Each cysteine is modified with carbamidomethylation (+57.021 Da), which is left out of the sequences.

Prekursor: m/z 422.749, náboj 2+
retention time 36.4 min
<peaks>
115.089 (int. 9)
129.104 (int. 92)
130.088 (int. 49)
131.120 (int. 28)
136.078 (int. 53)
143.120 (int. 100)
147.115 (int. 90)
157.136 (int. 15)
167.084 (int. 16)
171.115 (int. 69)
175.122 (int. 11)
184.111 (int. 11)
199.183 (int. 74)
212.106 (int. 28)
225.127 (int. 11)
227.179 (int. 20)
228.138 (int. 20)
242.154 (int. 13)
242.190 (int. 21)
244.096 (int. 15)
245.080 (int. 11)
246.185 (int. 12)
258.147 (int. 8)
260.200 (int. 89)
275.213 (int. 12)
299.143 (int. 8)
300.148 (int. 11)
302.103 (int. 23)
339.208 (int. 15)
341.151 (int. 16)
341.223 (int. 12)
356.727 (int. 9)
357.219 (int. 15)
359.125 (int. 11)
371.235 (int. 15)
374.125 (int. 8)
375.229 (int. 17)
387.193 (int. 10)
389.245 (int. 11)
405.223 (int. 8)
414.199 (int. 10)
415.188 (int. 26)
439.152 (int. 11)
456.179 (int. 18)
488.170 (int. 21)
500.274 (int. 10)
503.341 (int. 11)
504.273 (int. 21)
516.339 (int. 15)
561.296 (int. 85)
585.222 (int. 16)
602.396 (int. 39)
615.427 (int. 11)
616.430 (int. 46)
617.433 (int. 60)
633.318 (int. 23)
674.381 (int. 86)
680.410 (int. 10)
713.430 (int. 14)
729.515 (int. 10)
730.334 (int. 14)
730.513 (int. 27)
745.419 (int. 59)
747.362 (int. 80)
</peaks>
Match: VAIGEDLK [50%] / VALGEDLK [50%]
The I/L forms fit the peaks equally well.
Measured neutral mass: 843.483 Da
Peaks accounted for, assuming the first: 129.104 = y1-H2O; 130.088 = y1-NH3; 143.120 = a2; 147.115 = y1; 171.115 = b2; 242.154 = int AIG; 242.190 = y2-H2O; 260.200 = y2; 302.103 = int GED; 341.223 = b4; 357.219 = y3-H2O; 375.229 = y3; 415.188 = int IGED; 504.273 = y4; 561.296 = y5; 674.381 = y6; 745.419 = y7

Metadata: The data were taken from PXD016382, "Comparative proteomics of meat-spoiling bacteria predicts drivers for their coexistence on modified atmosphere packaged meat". Enzyme used for proteolysis: trypsin. The instrument was Q Exactive HF-X, and the fragmentation method was HCD.